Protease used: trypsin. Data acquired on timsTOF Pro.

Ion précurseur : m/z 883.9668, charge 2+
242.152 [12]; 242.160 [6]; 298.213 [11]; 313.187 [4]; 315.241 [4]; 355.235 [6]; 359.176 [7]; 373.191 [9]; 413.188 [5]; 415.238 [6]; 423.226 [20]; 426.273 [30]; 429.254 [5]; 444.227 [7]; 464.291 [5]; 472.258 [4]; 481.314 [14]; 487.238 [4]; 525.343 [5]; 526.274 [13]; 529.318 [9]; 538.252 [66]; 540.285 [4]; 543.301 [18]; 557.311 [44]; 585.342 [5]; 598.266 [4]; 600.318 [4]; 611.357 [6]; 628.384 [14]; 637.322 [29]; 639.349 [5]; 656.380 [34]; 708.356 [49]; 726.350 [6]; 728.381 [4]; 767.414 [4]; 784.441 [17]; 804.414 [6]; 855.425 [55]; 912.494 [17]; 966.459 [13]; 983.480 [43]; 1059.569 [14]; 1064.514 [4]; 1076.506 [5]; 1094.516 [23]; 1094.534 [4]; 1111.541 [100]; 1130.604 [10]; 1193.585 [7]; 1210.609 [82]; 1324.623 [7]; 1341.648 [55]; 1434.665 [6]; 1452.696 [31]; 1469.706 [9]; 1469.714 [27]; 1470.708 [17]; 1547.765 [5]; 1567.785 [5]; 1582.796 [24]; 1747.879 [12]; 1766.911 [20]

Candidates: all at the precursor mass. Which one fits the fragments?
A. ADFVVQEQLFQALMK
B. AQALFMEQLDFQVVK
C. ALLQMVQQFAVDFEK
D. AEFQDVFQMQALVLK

ALLQMVQQFAVDFEK, option C. Totals of matched b and y ions: 0 for A, 0 for B, 19 for C and 0 for D.

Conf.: 99%
Fragment matches: y3 +FEK 423.23 | y4 +D 538.25 | y5 +V 637.32 | y6 +A 708.36 | y7 +F 855.43 | y8 +Q 983.48 | y9 +Q 1111.54 | y10 +V 1210.61 | y11 +M 1341.65 | y12 +Q 1469.71 | y13 +L 1582.80 | b3 +ALL 298.21 | b4 +Q 426.27 | b5 +M 557.31 | b6 +V 656.38 | b7 +Q 784.44 | b8 +Q 912.49 | b9 +F 1059.57 | b10 +A 1130.60 | y8-17 966.46 | y9-17 1094.52 | y10-17 1193.59 | y11-17 1324.62 | y12-17 1452.70 | y12-18(2+) 726.35 | b5-17 540.29 | b6-17 639.35 | b7-17 767.41 | a5 529.32 | a6 628.38 | p 1766.91 | LQ internal 242.15 | LLQ internal 355.24 | QMV internal 359.18 | LQM internal 373.19 | LQMV internal 472.26